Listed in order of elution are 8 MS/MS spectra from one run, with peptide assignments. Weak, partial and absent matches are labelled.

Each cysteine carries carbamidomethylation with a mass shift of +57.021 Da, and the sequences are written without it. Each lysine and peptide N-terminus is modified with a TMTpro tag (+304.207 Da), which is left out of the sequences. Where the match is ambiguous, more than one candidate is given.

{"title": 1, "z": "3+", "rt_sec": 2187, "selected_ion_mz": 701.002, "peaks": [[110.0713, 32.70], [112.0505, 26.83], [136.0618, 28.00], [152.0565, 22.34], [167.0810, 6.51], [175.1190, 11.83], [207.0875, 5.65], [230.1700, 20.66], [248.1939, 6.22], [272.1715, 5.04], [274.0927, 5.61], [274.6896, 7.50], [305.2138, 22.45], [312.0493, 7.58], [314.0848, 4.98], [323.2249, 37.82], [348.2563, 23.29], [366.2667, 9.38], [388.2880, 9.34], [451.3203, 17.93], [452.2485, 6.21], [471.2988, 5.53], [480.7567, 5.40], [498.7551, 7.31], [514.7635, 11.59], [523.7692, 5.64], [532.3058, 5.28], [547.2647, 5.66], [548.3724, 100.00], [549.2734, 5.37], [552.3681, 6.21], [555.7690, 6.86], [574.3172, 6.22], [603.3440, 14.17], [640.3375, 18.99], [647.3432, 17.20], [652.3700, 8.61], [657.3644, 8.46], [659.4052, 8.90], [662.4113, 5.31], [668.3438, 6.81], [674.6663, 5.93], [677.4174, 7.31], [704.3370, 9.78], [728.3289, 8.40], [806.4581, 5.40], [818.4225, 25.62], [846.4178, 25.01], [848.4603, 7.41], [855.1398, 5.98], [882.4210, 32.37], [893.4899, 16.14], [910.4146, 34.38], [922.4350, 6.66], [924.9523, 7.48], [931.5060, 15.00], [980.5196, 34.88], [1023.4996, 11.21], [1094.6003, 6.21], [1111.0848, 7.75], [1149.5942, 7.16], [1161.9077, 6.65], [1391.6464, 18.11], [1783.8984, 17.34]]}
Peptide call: M[Oxidation]HDS[Phospho]HLSSEEPK - 98%
Backbone bonds with an ion: 8 of 11; Order not fixed by the main ion series: H2-D3, S4-L6
Peak labels: y1 at 451.3203, y2 at 548.3724, y2²⁺ at 274.6896, y3 at 677.4174, y4 at 806.4581, y5 at 893.4899, y6 at 980.5196, b1 at 452.2485, b3 at 704.3370, y3-H2O at 659.4052, b3-CH4SO at 640.3375, b5-H3PO4 at 910.4146, b6-H3PO4 at 1023.4996, b7-H3PO4²⁺ at 555.7690, b10-H3PO4²⁺ at 728.3289, precursor-H3PO4³⁺ at 668.3438, immonium H at 110.0713, whole tag at 305.2138

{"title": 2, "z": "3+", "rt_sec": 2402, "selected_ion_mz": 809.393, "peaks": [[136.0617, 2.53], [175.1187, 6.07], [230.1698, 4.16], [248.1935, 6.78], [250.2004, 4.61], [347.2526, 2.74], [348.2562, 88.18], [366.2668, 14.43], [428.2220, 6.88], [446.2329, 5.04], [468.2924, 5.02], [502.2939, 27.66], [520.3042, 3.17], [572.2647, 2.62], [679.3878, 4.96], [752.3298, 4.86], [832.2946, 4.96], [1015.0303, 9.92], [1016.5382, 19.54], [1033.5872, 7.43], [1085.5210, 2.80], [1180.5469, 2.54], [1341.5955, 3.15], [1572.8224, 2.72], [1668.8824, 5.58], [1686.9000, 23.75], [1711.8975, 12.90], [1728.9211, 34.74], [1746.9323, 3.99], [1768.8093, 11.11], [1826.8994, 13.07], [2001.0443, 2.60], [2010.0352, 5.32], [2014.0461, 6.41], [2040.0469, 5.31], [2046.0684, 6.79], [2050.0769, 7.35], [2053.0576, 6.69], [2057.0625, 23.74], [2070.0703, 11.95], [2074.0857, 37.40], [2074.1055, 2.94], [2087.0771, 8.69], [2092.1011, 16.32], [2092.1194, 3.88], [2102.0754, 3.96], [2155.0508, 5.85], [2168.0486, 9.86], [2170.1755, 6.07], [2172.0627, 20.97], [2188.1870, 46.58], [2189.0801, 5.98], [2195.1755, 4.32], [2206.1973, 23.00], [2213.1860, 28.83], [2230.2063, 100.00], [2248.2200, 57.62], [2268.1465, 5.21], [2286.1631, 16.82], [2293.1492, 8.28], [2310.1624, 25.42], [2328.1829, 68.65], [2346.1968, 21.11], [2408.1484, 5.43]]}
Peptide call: GGT[Phospho]PAGSTRGS[Phospho]PTRPNPPVR - 50%; GGTPAGS[Phospho]TRGS[Phospho]PTRPNPPVR - 15%; GGT[Phospho]PAGS[Phospho]TRGSPTRPNPPVR - 10%; GGTPAGST[Phospho]RGS[Phospho]PTRPNPPVR - 5%
The fragments leave the site open.
Peak labels under the best match: y1 at 175.1187, y4 at 468.2924, y6 at 679.3878, y9 at 1033.5872, y17 at 1826.8994, y17-H3PO4 at 1728.9211, b3-H3PO4 at 502.2939

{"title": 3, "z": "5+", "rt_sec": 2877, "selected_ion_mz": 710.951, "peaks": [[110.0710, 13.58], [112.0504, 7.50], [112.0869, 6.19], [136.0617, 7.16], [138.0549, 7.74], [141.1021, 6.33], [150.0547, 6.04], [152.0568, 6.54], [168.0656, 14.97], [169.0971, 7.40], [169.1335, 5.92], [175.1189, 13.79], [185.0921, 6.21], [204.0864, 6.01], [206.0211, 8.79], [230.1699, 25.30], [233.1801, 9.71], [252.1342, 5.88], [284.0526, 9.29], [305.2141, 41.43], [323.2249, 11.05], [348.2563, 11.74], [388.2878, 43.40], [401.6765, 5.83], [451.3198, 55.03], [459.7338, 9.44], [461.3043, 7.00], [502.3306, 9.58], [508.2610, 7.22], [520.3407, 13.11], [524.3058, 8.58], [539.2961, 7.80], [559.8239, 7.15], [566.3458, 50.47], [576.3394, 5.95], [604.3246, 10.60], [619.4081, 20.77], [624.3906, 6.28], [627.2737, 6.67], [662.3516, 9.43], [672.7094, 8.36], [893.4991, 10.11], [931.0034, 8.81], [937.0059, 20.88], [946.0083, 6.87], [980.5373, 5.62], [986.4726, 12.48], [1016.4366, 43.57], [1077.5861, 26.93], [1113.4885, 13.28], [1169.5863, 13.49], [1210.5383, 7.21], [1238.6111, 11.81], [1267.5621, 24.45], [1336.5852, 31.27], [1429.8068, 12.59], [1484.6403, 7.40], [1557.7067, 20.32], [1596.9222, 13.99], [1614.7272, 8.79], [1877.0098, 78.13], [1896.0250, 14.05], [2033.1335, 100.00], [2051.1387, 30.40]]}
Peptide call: RDSS[Phospho]EGPPGSEGDGGGQSKPSGGGGVDK - 50%; RDS[Phospho]SEGPPGSEGDGGGQSKPSGGGGVDK - 40%
The fragments leave the site open.
Species: Rattus norvegicus
Peak labels under the best match: y1 at 451.3198, y2 at 566.3458, y7 at 893.4991, y8 at 980.5373, y9 at 1077.5861, y9²⁺ at 539.2961, y11 at 1596.9222, y15 at 1896.0250, b2 at 576.3394, b6 at 1016.4366, b7 at 1113.4885, b8 at 1210.5383, b9 at 1267.5621, b6-H3PO4²⁺ at 459.7338, b7-H3PO4²⁺ at 508.2610, b9-H3PO4 at 1169.5863, b10-H2O at 1336.5852, b13-H3PO4 at 1557.7067, b14-H3PO4 at 1614.7272, internal GPP at 252.1342, immonium R-NH3 at 112.0869, whole tag at 305.2141

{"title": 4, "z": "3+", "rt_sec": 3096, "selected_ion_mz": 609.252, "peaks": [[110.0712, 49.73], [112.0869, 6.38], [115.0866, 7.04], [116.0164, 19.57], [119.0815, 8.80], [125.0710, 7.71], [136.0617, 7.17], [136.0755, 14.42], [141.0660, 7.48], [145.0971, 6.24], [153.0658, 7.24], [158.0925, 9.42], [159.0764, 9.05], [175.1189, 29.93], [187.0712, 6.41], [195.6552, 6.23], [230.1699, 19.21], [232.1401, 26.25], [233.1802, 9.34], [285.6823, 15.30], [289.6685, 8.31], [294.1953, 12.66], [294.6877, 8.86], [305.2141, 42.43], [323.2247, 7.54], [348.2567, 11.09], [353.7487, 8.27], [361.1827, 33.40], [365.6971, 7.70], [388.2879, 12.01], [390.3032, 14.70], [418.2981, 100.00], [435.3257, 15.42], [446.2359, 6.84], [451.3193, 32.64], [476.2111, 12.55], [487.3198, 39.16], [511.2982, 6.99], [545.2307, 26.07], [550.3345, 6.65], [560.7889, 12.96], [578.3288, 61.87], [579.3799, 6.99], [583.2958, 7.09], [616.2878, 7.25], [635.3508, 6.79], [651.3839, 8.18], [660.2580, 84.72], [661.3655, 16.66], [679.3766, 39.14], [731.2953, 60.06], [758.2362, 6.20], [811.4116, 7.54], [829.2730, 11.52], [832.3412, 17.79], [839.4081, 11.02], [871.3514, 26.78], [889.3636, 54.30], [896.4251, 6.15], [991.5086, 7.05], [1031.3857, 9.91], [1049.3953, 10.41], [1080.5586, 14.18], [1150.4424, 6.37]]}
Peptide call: LCTCGTADS[Phospho]DEGR - 99%
Backbone bonds with an ion: 11 of 12; Species: Rattus norvegicus; Order not fixed by the main ion series: D8-S9
Peak labels: y1 at 175.1189, y2 at 232.1401, y3 at 361.1827, y4 at 476.2111, y6 at 758.2362, y7 at 829.2730, b1 at 418.2981, b2 at 578.3288, b3 at 679.3766, b4 at 839.4081, b5 at 896.4251, y1-NH3 at 158.0925, y5-H3PO4 at 545.2307, y6-H3PO4 at 660.2580, y7-H3PO4 at 731.2953, y8-H3PO4 at 832.3412, y9-H3PO4 at 889.3636, y10-H3PO4 at 1049.3953, y11-H3PO4 at 1150.4424, b3-H2O at 661.3655, a1 at 390.3032, a2 at 550.3345, a3 at 651.3839, a4 at 811.4116, internal GT-H2O at 141.0660, internal GT at 159.0764, internal AD at 187.0712, immonium R-NH3 at 112.0869, whole tag at 305.2141

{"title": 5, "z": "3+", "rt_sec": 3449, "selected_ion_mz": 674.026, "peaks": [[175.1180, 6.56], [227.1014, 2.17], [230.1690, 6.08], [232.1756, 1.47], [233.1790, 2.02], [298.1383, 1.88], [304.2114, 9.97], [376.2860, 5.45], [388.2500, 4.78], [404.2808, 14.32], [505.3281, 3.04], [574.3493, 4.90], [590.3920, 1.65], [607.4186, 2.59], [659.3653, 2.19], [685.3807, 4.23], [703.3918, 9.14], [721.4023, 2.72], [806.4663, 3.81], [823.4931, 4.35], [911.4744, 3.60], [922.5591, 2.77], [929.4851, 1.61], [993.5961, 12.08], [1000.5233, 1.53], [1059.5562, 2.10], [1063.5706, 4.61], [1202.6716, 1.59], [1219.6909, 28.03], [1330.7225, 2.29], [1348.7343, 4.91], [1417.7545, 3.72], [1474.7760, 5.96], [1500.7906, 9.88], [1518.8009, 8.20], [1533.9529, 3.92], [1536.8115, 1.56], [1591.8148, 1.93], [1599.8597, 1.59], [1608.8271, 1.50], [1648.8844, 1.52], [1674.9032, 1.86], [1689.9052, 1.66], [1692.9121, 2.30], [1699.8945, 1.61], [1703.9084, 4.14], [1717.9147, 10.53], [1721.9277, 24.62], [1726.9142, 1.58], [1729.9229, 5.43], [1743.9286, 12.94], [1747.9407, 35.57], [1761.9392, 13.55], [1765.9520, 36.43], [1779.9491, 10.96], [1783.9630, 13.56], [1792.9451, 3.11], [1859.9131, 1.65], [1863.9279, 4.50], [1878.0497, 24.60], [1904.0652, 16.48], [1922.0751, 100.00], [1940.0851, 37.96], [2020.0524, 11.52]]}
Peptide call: VTS[Phospho]EPEAVSEKR - 99%
Backbone bonds with an ion: 9 of 11; Species: Rattus norvegicus; Order not fixed by the main ion series: P5-E6, S9-E10
Peak labels: y1 at 175.1180, y2 at 607.4186, y2²⁺ at 304.2114, y4 at 823.4931, y5 at 922.5591, y6 at 993.5961, y8 at 1219.6909, y9 at 1348.7343, b1 at 404.2808, b2 at 505.3281, y2-NH3 at 590.3920, y4-NH3 at 806.4663, y8-NH3 at 1202.6716, y9-H2O at 1330.7225, y10-H3PO4 at 1417.7545, y11-H3PO4 at 1518.8009, b3-H3PO4 at 574.3493, b4-H3PO4 at 703.3918, b6-H3PO4 at 929.4851, b7-H3PO4 at 1000.5233, a1 at 376.2860, precursor at 2020.0524, internal PEA at 298.1383

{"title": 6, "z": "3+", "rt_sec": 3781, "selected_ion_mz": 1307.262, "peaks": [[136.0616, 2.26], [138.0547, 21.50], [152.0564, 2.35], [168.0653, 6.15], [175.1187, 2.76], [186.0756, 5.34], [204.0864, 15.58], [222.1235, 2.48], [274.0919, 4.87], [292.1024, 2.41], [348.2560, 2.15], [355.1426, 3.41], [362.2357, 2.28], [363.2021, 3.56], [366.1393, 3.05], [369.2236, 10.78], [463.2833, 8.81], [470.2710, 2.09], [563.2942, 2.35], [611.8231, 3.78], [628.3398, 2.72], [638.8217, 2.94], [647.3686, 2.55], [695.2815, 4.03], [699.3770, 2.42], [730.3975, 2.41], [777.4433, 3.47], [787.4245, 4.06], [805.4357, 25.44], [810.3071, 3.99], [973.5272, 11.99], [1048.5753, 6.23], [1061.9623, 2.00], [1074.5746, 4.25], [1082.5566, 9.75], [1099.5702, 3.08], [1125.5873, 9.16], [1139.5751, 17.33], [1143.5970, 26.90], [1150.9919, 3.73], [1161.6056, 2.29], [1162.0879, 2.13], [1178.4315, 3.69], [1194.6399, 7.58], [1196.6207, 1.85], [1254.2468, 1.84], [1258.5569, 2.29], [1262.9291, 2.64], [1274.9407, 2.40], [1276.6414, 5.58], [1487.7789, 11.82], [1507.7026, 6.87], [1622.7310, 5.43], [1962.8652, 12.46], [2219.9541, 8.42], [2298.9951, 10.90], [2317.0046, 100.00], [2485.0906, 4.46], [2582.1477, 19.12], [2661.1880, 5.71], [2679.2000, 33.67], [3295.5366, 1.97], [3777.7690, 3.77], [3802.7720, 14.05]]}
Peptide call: GTPSGTPATS[Phospho]PPPAPPCPQDDCAHGPASQASATPPR - 99%
Backbone bonds with an ion: 23 of 35; Species: Rattus norvegicus; Order not fixed by the main ion series: P3-S4, G5-T6, P7-A8, P13-A14, P18-D20, C22-A23, P26-Q29, S31-A32
Peak labels: y1 at 175.1187, y3 at 369.2236, y4 at 470.2710, y6 at 628.3398, y7 at 699.3770, y11 at 1082.5566, y12 at 1139.5751, y13 at 1276.6414, y13²⁺ at 638.8217, y15 at 1507.7026, y16 at 1622.7310, y19 at 1962.8652, y20²⁺ at 1061.9623, y21 at 2219.9541, y22 at 2317.0046, y24 at 2485.0906, y25 at 2582.1477, y26 at 2679.2000, b1 at 362.2357, b2 at 463.2833, b4 at 647.3686, b6 at 805.4357, b8 at 973.5272, b9 at 1074.5746, y22-H2O at 2298.9951, y26-H2O at 2661.1880, b6-H2O at 787.4245, b10-H3PO4 at 1143.5970, a6 at 777.4433, internal PPC at 355.1426, internal PPPA at 363.2021, internal PPCPQD at 695.2815

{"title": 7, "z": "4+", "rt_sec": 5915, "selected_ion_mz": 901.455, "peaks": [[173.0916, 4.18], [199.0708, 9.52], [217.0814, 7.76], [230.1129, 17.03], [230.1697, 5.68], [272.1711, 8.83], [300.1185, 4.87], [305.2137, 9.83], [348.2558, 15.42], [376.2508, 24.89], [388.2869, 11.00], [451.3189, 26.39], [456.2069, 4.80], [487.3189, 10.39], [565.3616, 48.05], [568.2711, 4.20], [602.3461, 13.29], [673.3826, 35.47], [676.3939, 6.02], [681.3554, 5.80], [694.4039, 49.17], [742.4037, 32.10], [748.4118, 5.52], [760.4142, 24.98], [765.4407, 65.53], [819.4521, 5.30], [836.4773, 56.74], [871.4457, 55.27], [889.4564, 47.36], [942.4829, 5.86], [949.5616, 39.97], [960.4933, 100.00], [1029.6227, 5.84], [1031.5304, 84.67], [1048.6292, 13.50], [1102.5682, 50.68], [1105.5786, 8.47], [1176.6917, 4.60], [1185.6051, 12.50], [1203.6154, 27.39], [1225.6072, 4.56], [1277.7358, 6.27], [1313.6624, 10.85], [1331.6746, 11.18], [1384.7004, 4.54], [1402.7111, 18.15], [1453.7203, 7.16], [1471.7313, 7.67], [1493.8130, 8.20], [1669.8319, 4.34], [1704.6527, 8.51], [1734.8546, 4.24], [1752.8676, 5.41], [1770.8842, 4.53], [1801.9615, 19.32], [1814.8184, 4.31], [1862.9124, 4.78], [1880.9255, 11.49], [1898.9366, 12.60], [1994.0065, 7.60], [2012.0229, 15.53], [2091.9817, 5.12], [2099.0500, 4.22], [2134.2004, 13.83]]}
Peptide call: APEASEAAATQAS[Phospho]PTTQLSETQVLAAENK - 85%; APEASEAAATQASPT[Phospho]TQLSETQVLAAENK - 10%
The fragments leave the site open.
Backbone bonds with an ion: 21 of 28; Species: Rattus norvegicus; Order not fixed by the main ion series: P2-E3, S13-L18, S19-E20
Peak labels under the best match: y1 at 451.3189, y2 at 565.3616, y3 at 694.4039, y4 at 765.4407, y5 at 836.4773, y6 at 949.5616, y7 at 1048.6292, y8 at 1176.6917, y9 at 1277.7358, y11 at 1493.8130, b1 at 376.2508, b3 at 602.3461, b4 at 673.3826, b5 at 760.4142, b6 at 889.4564, b7 at 960.4933, b8 at 1031.5304, b9 at 1102.5682, b10 at 1203.6154, b11 at 1331.6746, b12 at 1402.7111, y3-H2O at 676.3939, y4-NH3 at 748.4118, y5-NH3 at 819.4521, b5-H2O at 742.4037, b6-H2O at 871.4457, b7-H2O at 942.4829, b10-H2O at 1185.6051, b11-H2O at 1313.6624, b12-H2O at 1384.7004, b13-H3PO4 at 1471.7313, b15-H3PO4 at 1669.8319, b16-H3PO4 at 1770.8842, b17-H3PO4 at 1898.9366, b18-H3PO4 at 2012.0229, b18-H2O at 2091.9817, b19-H3PO4 at 2099.0500, a1 at 348.2558, internal AT at 173.0916, internal SE-H2O at 199.0708, internal SE at 217.0814, internal TQ at 230.1129, whole tag at 305.2137

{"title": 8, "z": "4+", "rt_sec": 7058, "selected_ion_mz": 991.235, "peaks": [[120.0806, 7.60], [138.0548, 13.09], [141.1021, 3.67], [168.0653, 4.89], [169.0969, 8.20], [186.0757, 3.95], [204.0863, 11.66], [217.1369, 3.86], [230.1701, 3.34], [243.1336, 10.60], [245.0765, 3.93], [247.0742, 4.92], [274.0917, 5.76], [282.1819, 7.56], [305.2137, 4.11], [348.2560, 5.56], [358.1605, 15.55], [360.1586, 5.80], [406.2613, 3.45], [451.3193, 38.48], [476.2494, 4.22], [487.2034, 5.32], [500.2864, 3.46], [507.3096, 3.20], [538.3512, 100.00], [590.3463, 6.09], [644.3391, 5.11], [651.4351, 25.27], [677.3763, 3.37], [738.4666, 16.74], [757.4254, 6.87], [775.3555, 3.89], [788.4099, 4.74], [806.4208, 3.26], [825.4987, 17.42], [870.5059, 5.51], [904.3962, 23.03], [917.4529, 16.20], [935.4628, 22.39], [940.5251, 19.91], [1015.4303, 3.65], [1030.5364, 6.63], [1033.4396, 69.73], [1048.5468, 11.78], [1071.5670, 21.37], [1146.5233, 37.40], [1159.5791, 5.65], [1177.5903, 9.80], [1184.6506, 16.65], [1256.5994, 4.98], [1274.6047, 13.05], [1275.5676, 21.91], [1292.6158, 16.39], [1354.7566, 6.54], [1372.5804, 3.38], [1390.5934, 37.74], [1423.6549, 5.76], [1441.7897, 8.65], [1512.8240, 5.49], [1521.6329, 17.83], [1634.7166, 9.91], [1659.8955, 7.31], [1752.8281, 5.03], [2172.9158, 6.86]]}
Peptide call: TTT[Phospho]SEELEDMLESGNPAIFASGIIMDSSISK - 65%; TTTS[Phospho]EELEDMLESGNPAIFASGIIMDSSISK - 25%; TT[Phospho]TSEELEDMLESGNPAIFASGIIMDSSISK - 5%
The fragments leave the site open.
Species: Rattus norvegicus
Peak labels under the best match: y1 at 451.3193, y2 at 538.3512, y3 at 651.4351, y4 at 738.4666, y5 at 825.4987, y6 at 940.5251, y7 at 1071.5670, y8 at 1184.6506, y10 at 1354.7566, y11 at 1441.7897, y12 at 1512.8240, y13 at 1659.8955, b1 at 406.2613, b2 at 507.3096, b4 at 775.3555, b5 at 904.3962, b6 at 1033.4396, b7 at 1146.5233, b8 at 1275.5676, b9 at 1390.5934, b10 at 1521.6329, b11 at 1634.7166, b3-H3PO4 at 590.3463, b4-H3PO4 at 677.3763, b5-H3PO4 at 806.4208, b6-H3PO4 at 935.4628, b6-H2O at 1015.4303, b7-H3PO4 at 1048.5468, b8-H3PO4 at 1177.5903, b9-H3PO4 at 1292.6158, b9-H2O at 1372.5804, b10-H3PO4 at 1423.6549, b13-H3PO4 at 1752.8281, b17-NH3 at 2172.9158, internal PA-CO at 141.1021, internal PA at 169.0969, internal EL at 243.1336, internal ED at 245.0765, internal DM at 247.0742, internal PAI at 282.1819, internal LED at 358.1605, internal DML at 360.1586, internal ELED at 487.2034, internal PAIFA at 500.2864, immonium F at 120.0806, whole tag at 305.2137

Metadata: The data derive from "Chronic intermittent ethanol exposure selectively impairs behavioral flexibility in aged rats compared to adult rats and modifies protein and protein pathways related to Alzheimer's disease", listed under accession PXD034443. Taxon: Rattus norvegicus. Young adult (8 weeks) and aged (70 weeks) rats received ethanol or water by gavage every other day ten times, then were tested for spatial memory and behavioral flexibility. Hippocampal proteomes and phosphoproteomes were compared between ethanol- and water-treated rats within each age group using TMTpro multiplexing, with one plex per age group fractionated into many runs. The sample: material: hippocampus; time: aged (70 weeks old at start); extract: phosphopeptide enrichment; tmt mix: ethanol gavage and water gavage rats; fraction: 4. Proteins were cut into peptides with trypsin. The instrument was Q Exactive HF.